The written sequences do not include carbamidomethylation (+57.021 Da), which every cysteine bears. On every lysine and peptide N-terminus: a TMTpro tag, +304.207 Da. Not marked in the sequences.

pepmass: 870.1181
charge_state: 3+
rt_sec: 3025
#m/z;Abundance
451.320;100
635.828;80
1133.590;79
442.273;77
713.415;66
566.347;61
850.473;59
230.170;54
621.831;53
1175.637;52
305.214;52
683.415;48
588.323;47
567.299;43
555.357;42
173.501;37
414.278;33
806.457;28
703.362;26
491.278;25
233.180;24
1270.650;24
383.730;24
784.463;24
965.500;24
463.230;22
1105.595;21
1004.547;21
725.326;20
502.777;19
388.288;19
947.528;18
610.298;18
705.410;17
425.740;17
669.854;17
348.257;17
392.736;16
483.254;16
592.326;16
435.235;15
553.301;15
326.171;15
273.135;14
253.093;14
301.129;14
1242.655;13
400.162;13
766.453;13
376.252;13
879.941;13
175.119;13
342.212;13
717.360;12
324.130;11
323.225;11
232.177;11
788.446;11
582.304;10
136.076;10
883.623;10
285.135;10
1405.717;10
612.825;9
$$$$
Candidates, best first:
1) HLQTYGEHYPLDHFDK (99%)
Modifications: only the fixed ones | Calculated monoisotopic mass: 2607.3367 Da | Error: -1.6 ppm | Explained intensity: 75% | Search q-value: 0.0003 | Taxon: Rattus norvegicus | Observed mass: 2607.332 Da | Residues the ladder does not order: P10-L11
Matched peaks: [(136.076, "Y immonium"), (253.093, "int(DH)"), (273.135, "int(HY-CO)"), (285.135, "int(HF)"), (301.129, "int(HY)"), (305.214, "whole tag"), (324.130, "int(GEH)"), (326.171, "int(PLD)"), (342.212, "b3(2+)"), (383.730, "b4-H2O(2+)"), (392.736, "b4(2+)"), (400.162, "int(DHF)"), (414.278, "a1"), (425.740, "y4(2+)"), (442.273, "b1"), (451.320, "y1"), (463.230, "int(PLDH)"), (483.254, "y5(2+)"), (502.777, "b6(2+)"), (555.357, "b2"), (566.347, "y2"), (567.299, "b7(2+)"), (588.323, "y7(2+)"), (610.298, "int(PLDHF)"), (635.828, "b8(2+)"), (669.854, "y8(2+)"), (683.415, "b3"), (713.415, "y3"), (717.360, "b9(2+)"), (725.326, "int(PLDHFD)"), (766.453, "b4-H2O"), (784.463, "b4"), (850.473, "y4"), (879.941, "b12(2+)"), (947.528, "b5"), (965.500, "y5"), (1004.547, "b6"), (1105.595, "a7"), (1133.590, "b7"), (1175.637, "y7"), (1242.655, "a8"), (1270.650, "b8")]

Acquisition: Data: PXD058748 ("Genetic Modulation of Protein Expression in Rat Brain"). Sample species: Rattus norvegicus. Enzyme: trypsin. Spectra from Orbitrap Fusion, fragmentation method HCD.